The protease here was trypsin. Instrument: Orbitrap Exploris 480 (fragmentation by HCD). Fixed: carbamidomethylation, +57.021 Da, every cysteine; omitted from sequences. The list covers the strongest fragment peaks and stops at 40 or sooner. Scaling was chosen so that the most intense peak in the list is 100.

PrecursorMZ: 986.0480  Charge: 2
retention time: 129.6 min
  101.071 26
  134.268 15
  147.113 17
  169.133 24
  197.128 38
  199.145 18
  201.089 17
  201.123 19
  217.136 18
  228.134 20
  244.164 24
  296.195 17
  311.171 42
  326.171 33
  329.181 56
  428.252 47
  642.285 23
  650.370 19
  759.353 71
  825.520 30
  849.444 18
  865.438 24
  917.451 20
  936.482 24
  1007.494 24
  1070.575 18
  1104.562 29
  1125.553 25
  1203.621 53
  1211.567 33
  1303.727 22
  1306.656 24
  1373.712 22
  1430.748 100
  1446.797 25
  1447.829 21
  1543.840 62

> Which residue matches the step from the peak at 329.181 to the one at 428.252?
Measured gap 99.071 versus residue mass 99.068: a match to valine (V).

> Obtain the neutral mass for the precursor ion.
Evaluating 2 × (m/z − 1.00728) gives 1970.081 Da.

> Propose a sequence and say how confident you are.
1. VTQVIGAVVDVAFEGELPK, probability 99%

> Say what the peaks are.
- immonium Q, 101.071
- y1, 147.113
- internal VV, 199.145
- b2, 201.123
- internal QV, 228.134
- y2, 244.164
- b3-H2O, 311.171
- b3, 329.181
- b4, 428.252
- y10, 1104.562
- y11, 1203.621
- y13, 1373.712
- y14, 1430.748
- y15, 1543.840